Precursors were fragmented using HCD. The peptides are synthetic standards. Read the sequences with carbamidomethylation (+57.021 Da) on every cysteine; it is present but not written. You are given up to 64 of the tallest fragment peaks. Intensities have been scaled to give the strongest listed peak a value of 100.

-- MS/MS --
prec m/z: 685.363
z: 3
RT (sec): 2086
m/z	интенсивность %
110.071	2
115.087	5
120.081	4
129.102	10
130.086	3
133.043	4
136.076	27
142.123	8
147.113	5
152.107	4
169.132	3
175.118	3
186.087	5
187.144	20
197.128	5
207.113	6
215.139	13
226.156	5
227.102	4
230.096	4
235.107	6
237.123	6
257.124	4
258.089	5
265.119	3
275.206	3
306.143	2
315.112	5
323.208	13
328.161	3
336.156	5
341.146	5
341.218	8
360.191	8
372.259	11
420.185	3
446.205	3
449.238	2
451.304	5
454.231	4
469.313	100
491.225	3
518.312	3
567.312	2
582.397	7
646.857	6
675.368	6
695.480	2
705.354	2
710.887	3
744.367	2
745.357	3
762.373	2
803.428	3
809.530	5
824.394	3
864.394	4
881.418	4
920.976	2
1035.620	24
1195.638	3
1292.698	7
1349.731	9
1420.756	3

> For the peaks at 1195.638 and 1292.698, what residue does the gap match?
The gap comes to 97.060. The residue that fits is proline (P), residue mass 97.053.

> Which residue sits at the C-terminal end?
K = lysine.

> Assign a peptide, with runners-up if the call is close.
LTYAANAGPCPENLLPPKK
Confidence in the match: 0.99
Other candidates: nothing close

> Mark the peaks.
y1-H2O at 129.102, y1-NH3 at 130.086, imm(C(cam)) at 133.043, imm(Y) at 136.076, y1 at 147.113, int(AN) at 186.087, a2 at 187.144, b2-H2O at 197.128, int(YA-CO) at 207.113, b2 at 215.139, int(PK) at 226.156, int(PE) at 227.102, int(PC-CO) at 230.096, int(YA) at 235.107, int(TY-CO) at 237.123, int(AAN) at 257.124, int(PC) at 258.089, int(TY) at 265.119, y2 at 275.206, int(YAA) at 306.143, int(GPC) at 315.112, int(PPK) at 323.208, int(AANA) at 328.161, int(TYA) at 336.156, int(PEN) at 341.146, int(NLL) at 341.218, b3-H2O at 360.191, y3 at 372.259, int(YAAN) at 420.185, b4 at 449.238, y4-H2O at 451.304, int(PENL) at 454.231, y4 at 469.313, y9++ at 518.312, int(PENLL) at 567.312, y5 at 582.397, y11++ at 646.857, y12++ at 675.368, y6 at 695.480, b7 at 705.354, y13++ at 710.887, b8-H2O at 744.367, b8-NH3 at 745.357, b8 at 762.373, y15++ at 803.428, y7 at 809.530, y9 at 1035.620, y10 at 1195.638, y11 at 1292.698, y12 at 1349.731, y13 at 1420.756

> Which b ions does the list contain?
b2, b4, b7 and b8.

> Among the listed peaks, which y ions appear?
y1, y2, y3, y4, y5, y6, y7, y9, y10, y11, y12, y13 and y15.